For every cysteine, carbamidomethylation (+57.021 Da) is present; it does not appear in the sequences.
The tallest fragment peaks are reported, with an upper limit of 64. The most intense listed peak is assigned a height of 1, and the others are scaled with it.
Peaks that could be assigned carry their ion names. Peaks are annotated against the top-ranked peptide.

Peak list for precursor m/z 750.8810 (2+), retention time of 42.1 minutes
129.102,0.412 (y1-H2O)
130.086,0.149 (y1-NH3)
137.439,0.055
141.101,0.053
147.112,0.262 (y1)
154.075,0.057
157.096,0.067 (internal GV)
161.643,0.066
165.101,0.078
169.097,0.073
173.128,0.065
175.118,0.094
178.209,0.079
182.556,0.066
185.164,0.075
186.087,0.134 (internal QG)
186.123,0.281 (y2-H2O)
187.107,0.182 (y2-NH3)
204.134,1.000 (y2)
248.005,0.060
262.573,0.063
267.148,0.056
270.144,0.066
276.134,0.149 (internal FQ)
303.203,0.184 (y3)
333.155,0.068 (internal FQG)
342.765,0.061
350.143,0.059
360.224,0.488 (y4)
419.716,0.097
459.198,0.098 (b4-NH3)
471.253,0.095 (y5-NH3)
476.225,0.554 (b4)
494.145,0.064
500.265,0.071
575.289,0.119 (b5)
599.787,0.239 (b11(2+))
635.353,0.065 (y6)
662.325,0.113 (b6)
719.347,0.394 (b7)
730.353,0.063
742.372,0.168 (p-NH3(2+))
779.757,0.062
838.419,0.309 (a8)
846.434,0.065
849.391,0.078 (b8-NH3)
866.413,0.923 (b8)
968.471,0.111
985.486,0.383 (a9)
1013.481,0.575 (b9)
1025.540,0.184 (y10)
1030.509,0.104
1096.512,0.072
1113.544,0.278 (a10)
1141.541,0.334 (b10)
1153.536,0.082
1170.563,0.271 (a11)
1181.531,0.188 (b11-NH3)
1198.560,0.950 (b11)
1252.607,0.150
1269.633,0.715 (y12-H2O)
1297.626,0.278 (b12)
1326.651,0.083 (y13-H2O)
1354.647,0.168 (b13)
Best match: RGFDVSGFFQGVGK, probability 99%
Elemental formula: C69H101N19O19; Share of listed intensity explained: 84%; Backbone bonds with an ion: 10 of 13; Residues the ladder does not order: R1-D4

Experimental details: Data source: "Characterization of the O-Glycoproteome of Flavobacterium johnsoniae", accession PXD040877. The sample originates from Flavobacterium johnsoniae UW101. Sample details: strain: UW101; extract: SDS-PAGE gel bands, trypsin digest. Protein digestion was performed with trypsin. MS instrument: Orbitrap Fusion Lumos.